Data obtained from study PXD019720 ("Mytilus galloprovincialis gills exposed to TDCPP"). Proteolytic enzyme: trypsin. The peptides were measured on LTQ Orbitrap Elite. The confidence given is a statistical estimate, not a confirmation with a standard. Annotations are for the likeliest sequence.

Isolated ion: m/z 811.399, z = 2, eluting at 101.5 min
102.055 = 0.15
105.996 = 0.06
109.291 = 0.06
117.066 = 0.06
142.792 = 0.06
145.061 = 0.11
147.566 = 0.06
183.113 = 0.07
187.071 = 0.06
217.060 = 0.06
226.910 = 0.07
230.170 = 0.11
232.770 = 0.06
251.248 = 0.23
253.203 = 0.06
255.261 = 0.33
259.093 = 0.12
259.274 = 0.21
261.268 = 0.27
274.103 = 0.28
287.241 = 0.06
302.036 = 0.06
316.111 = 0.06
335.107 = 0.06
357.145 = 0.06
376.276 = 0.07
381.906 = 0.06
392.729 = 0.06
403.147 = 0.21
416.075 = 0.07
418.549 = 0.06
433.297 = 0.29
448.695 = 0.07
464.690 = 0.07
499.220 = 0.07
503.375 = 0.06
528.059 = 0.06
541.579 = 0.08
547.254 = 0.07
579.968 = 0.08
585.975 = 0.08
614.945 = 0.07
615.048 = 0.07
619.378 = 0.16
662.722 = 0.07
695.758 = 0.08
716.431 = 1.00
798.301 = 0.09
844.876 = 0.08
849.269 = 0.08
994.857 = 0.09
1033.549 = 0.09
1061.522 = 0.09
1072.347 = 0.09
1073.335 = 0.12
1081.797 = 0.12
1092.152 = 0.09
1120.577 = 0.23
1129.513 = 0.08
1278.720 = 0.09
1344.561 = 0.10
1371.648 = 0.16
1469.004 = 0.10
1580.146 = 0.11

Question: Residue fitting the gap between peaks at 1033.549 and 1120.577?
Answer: With a residue mass of 87.032, serine (S) matches the gap of 87.028.

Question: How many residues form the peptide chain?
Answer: 13 residues long.

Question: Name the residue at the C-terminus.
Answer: Lysine, K.

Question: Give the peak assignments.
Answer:
376.276  y1 +K(tmt)
433.297  y2 +G
619.378  y3 +W
716.431  y4 +P
1033.549  y7 +TTD
1120.577  y8 +S
145.061  b2 +SG
274.103  b3 +E
403.147  b4 +E
117.066  a2
102.055  Imm-E
230.170  cleaved tag

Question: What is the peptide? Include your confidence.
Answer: SGEEVSTTDPWGK(tmt)
Assignment confidence: 99%
Runners-up: none

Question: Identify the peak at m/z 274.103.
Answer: Assignment for m/z 274.103: b3, i.e. the first 3 residues (SGE), charge 1+.

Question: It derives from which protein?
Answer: Uncharacterized protein (MGAL_10B091240, A0A8B6BMA1), residues 69 to 81.